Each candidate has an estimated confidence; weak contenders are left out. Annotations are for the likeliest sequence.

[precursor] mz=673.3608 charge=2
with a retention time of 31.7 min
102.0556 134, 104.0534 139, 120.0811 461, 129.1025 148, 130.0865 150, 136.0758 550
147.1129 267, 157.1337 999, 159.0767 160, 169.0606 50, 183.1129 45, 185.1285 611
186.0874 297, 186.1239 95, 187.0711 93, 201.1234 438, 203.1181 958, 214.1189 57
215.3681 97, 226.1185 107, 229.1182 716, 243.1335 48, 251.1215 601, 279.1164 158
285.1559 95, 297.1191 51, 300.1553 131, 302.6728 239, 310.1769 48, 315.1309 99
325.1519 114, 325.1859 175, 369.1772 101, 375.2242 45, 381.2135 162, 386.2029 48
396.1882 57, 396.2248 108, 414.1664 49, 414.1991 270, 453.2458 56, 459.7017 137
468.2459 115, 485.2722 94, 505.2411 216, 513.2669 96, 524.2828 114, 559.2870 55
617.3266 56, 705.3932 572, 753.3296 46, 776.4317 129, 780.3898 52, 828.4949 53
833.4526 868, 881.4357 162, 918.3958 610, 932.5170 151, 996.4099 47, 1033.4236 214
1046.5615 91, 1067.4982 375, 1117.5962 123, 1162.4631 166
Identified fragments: 833.4526 = y8 | 229.1182 = b2 | 705.3932 = y6 | 136.0758 = Imm-Y | 201.1234 = a2 | 414.1991 = b4 | 147.1129 = y1 | 325.1859 = PQV internal | 381.2135 = y3 | 932.5170 = y9 | 130.0865 = y1-NH3 | 129.1025 = y1-H2O | 102.0556 = Imm-E | 300.1553 = b3 | 776.4317 = y7 | 1117.5962 = y11 | 396.2248 = APQV internal | 226.1185 = GAP internal | 315.1309 = EAN internal | 513.2669 = b5 | 285.1559 = ANV internal | 485.2722 = a5 | 1046.5615 = y10 | 396.1882 = b4-H2O | 559.2870 = PQVAY internal | 297.1191 = EAN-H2O internal | 310.1769 = y2 | 386.2029 = a4
Plausible peptides:
1. VEANVGAPQVAYK: high, 99%
PTMs: none
Monoisotopic mass: 1344.7038 Da
Explained intensity: 43%
Backbone bonds with an ion: 9 of 12
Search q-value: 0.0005

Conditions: Faecal microbial cells extracted in phosphate/Tween buffer, SDS lysis with bead beating, acetone/methanol precipitation, LysC/trypsin digestion, C18 StageTips; EASY-nLC 1200 with 20 cm C18 column, 113 min gradient, Q Exactive HF top-12 DDA with HCD. Proteins were subjected to digestion with trypsin. Note that the data were acquired on Q Exactive HF with HCD fragmentation.